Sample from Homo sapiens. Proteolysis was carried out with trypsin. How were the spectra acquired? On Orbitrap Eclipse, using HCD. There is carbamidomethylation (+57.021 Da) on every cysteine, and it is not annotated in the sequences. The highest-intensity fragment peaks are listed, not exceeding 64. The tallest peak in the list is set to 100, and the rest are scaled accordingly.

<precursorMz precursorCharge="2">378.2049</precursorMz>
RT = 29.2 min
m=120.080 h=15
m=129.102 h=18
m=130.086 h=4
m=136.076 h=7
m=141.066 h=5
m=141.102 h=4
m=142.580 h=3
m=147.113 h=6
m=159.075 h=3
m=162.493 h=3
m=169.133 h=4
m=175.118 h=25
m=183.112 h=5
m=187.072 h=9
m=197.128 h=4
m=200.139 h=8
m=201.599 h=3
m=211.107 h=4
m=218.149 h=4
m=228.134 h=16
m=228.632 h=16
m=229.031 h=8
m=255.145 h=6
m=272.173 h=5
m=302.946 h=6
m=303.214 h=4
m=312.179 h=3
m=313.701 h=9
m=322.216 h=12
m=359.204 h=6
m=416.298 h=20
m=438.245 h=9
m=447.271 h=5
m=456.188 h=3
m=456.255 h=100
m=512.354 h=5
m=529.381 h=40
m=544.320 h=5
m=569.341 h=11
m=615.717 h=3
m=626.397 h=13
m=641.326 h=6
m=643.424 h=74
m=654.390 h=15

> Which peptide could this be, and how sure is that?
#1 ADIPSPR (prob. 98%)

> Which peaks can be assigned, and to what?
- y1, 175.118
- y2, 272.173
- y3, 359.204
- y4, 456.255
- y4^2, 228.632
- y5, 569.341
- b2, 187.072
- y2-NH3, 255.145
- y4-H2O, 438.245
- a2, 159.075

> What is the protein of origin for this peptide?
Ectoderm-neural cortex protein 1 (ENC1, O14682), residues 324 to 330 (other genes whose proteins hold it: 1).